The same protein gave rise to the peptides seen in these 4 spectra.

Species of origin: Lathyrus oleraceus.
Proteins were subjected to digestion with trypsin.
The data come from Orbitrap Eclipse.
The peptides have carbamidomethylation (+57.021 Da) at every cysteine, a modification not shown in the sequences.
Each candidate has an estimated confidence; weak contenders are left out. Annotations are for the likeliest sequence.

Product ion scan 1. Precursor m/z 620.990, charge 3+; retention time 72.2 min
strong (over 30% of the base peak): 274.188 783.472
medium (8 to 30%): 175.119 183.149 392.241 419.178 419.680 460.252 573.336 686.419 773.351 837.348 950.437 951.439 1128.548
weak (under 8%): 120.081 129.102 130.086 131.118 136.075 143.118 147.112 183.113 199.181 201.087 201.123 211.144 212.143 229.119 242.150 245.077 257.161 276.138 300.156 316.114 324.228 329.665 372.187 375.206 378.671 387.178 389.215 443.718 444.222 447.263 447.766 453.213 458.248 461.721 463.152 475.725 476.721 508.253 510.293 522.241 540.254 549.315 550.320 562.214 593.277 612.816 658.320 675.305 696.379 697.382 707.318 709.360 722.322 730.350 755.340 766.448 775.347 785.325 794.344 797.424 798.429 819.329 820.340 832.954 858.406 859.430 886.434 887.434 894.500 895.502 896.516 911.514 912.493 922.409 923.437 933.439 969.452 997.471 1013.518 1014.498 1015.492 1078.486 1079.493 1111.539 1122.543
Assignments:
175.119  y1 +R
274.188  y2 +V
389.215  y3 +D
460.252  y4 +A
573.336  y5 +L
686.419  y6 +L
783.472  y7 +P
392.241  y7++
276.138  b2 +M[+15.9949]K
375.206  b3 +V
522.241  b4 +M[+15.9949]
593.277  b5 +A
722.322  b6 +E
837.348  b7 +D
419.178  b7++
950.437  b8 +L
1078.486  b9 +Q
257.161  y2-NH3
372.187  y3-NH3
766.448  y7-NH3
894.500  y8-NH3
447.263  y8-H2O++
658.320  b6-CH4SO
773.351  b7-CH4SO
886.434  b8-CH4SO
1014.498  b9-CH4SO
1111.539  b10-CH4SO
183.149  int PL-CO
201.087  int AE
201.123  int DL-CO
211.144  int PL
229.119  int DL
242.150  int LQ
245.077  int ED
300.156  int LAD
316.114  int AED
324.228  int PLL
463.152  int M[+15.9949]AED
510.293  int PLLAD
447.766  y8-H2O++ isotope
895.502  y8-NH3 isotope
951.439  b8 isotope
Peptide call: M[+15.9949]KVM[+15.9949]AEDLQPLLADVR
Certainty: very strong

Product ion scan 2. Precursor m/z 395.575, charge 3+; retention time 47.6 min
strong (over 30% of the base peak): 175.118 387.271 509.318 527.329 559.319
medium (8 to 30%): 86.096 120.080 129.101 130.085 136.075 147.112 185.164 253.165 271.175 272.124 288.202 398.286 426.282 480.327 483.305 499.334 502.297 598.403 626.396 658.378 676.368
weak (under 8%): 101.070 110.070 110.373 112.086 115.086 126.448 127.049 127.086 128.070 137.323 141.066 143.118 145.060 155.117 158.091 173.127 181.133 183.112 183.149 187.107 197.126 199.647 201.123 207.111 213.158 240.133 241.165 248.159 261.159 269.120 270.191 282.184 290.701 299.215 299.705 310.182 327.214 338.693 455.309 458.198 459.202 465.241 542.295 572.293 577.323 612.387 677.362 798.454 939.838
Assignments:
175.118  y1 +R
288.202  y2 +I
387.271  y3 +V
502.297  y4 +D
559.319  y5 +G
270.191  b2 +IR
327.214  b3 +G
426.282  b4 +V
527.329  b5 +T
626.396  b6 +V
158.091  y1-NH3
271.175  y2-NH3
542.295  y5-NH3
253.165  b2-NH3
127.086  b2-NH3++
509.318  b5-H2O
299.215  a3
398.286  a4
499.334  a5
598.403  a6
173.127  int VT-CO
183.112  int VT-H2O
185.164  int VI-CO
201.123  int VT
213.158  int VI
272.124  int VGD
86.096  L/I immonium
112.086  R-NH3 immonium
Peptide call: IRGVTVGDVIR
Certainty: very strong

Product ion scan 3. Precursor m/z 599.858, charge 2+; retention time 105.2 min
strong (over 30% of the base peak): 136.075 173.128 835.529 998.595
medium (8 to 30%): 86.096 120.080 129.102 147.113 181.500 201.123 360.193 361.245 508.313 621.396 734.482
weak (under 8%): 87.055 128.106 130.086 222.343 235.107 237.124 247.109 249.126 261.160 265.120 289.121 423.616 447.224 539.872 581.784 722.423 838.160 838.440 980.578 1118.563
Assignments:
147.113  y1 +K
361.245  y3 +TL
508.313  y4 +F
621.396  y5 +I
734.482  y6 +L
835.529  y7 +T
998.595  y8 +Y
201.123  b2 +SI
129.102  y1-H2O
130.086  y1-NH3
980.578  y8-H2O
447.224  b4-H2O
173.128  a2
237.124  int YT-CO
247.109  int YT-H2O
261.160  int IF
265.120  int YT
86.096  L/I immonium
120.080  F immonium
136.075  Y immonium
Peptide call: SIYTLIFTLK
Certainty: very strong

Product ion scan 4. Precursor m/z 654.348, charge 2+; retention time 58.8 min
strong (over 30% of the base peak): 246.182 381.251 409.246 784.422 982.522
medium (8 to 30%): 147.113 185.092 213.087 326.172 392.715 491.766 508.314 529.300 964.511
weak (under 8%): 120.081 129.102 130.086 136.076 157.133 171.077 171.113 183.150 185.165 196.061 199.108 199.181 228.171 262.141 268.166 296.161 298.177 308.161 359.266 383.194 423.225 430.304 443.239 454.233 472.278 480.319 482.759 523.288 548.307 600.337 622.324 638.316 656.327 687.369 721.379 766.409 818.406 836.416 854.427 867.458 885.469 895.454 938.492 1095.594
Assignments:
147.113  y1 +K
262.141  y2 +D
472.278  y4 +PL
529.300  y5 +G
600.337  y6 +A
687.369  y7 +S
784.422  y8 +P
392.715  y8++
885.469  y9 +T
443.239  y9++
982.522  y10 +P
491.766  y10++
548.307  y11++ +I
213.087  b2 +DP
326.172  b3 +I
423.225  b4 +P
836.416  b9
129.102  y1-H2O
130.086  y1-NH3
766.409  y8-H2O
867.458  y9-H2O
964.511  y10-H2O
482.759  y10-H2O++
308.161  b3-H2O
818.406  b9-H2O
185.092  a2
298.177  a3
171.113  int PT-CO
199.108  int PT
268.166  int GPL
296.161  int PTP
383.194  int PTPS
409.246  int PIPT
454.233  int PTPSA
523.288  int PSAGPL
Peptide call: DPIPTPSAGPLDK
Certainty: very strong

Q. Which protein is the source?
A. Protein TRIGALACTOSYLDIACYLGLYCEROL 2 (KIW84_055277, A0A9D4WXR6, Pisum sativum).

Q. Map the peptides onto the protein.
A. IRGVTVGDVIR (134-144), DPIPTPSAGPLDK (190-202), MKVMAEDLQPLLADVR (268-283), SIYTLIFTLK (324-333).

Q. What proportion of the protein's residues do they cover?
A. Coverage 14% (50/366 residues).